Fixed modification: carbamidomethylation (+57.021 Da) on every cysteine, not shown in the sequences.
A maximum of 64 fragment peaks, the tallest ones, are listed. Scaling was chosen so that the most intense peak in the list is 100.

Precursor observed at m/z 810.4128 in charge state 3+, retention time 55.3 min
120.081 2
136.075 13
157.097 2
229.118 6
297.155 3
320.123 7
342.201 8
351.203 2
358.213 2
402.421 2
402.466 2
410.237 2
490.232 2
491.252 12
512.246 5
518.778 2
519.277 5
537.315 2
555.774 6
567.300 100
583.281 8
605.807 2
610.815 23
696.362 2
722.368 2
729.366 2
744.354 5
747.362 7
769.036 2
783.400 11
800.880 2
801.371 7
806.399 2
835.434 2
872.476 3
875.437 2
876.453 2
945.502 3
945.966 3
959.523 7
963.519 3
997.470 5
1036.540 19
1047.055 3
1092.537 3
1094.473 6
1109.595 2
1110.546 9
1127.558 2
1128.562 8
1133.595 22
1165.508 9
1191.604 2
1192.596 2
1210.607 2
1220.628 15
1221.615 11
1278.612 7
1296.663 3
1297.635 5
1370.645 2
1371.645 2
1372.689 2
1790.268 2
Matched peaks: Imm-Y at 136.08 | int GV at 157.10 | int PAQ at 297.16 | b3-H2O at 320.12 | int PPGV at 351.20 | int PAQI at 410.24 | y4 at 512.25 | y10 2+ at 518.78 | y11 2+ at 567.30 | y5 at 583.28 | y12 2+ at 610.82 | y6 at 696.36 | b7-H2O at 729.37 | b7 at 747.36 | y7 at 783.40 | b9 at 997.47 | y10 at 1036.54 | b10-H2O at 1092.54 | b10 at 1110.55 | y11 at 1133.60 | b11-H2O at 1191.60 | b11-NH3 at 1192.60 | y12 at 1220.63 | b12 at 1296.66
Likeliest peptide: SSYPAQISYLVSPPGVSIASYSR (strong, 90%)
Modifications: none
Formula: C110H169N27O35
Theoretical neutral mass: 2428.2274 Da
Precursor mass error: -4.5 ppm
Share of listed intensity explained: 63%
Backbone bonds with an ion: 10 of 22
Protein's organism: Homo sapiens
Observed mass: 2428.217 Da

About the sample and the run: Biological source: Homo sapiens. Frag. method: HCD.